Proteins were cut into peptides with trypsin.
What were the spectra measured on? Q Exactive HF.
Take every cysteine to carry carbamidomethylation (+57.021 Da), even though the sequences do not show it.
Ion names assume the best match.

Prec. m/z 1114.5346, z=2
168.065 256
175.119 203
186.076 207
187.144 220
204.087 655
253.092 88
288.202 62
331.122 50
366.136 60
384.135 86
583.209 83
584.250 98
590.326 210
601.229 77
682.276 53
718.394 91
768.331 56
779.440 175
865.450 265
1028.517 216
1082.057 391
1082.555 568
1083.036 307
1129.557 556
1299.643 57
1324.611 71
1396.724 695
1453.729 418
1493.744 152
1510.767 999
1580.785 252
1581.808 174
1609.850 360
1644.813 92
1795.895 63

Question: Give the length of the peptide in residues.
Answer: Length: 23 residues.

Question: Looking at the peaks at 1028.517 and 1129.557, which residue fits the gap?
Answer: Observed difference: 101.040. Matching residue: threonine (T). Residue mass: 101.048.

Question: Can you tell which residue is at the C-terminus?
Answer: Arginine, R.

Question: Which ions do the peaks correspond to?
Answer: y1 +R = 175.119, y2 +I = 288.202, y5 +SNT = 590.326, y6 +Q = 718.394, y7 +F = 865.450, y8 +Y = 1028.517, y9 +T = 1129.557, y12 +PGI = 1396.724, y13 +G = 1453.729, y14 +G = 1510.767, y15 +V = 1609.850, y17 +GE = 1795.895, y14-NH3 = 1493.744, b8-H2O = 601.229, internal GSGE = 331.122

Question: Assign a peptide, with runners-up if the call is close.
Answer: GGSSGSGEVGGPGITYFQSNTIR
Posterior probability: 99%

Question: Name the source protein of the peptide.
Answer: F5/8 type C domain-containing protein (DPMN_003957, A0A9D4MPW6), residues 1164 to 1186.

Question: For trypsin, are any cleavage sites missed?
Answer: None were missed.